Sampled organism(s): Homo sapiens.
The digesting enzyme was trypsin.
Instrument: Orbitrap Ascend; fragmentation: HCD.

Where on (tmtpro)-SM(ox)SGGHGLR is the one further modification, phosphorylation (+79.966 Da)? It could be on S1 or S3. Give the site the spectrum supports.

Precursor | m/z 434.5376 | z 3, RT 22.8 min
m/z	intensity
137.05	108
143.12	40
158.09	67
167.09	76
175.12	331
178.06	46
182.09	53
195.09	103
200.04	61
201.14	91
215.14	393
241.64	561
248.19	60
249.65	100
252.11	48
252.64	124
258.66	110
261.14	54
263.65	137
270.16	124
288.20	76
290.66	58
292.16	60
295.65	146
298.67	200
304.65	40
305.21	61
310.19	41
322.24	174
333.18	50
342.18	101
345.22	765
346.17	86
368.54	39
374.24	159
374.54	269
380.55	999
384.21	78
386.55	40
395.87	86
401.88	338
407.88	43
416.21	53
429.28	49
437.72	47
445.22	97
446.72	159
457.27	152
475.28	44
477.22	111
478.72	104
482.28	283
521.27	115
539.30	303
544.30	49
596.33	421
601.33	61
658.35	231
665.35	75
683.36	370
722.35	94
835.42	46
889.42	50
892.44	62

Modified at S1: (tmtpro)-S(ph)M(ox)SGGHGLR. For y(7)^2+ at 342.18 and y(7) at 683.36, S1 gives a match and placement on S3 gives none.

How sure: 99%
Fragment matches:
158.09: y(1)-NH3
167.09: internal GH-CO
175.12: y(1)
195.09: internal GH
241.64: y(4)^2+
252.11: internal GGH
270.16: y(5)^2+
288.20: y(2)
298.67: y(6)^2+
305.21: whole tag
333.18: y(7)-H2O^2+
342.18: y(7)^2+
345.22: y(3)
401.88: precursor-H3PO4^3+
482.28: y(4)
521.27: b(2)-H3PO4
539.30: y(5)
596.33: y(6)
665.35: y(7)-H2O
683.36: y(7)
722.35: b(5)-H3PO4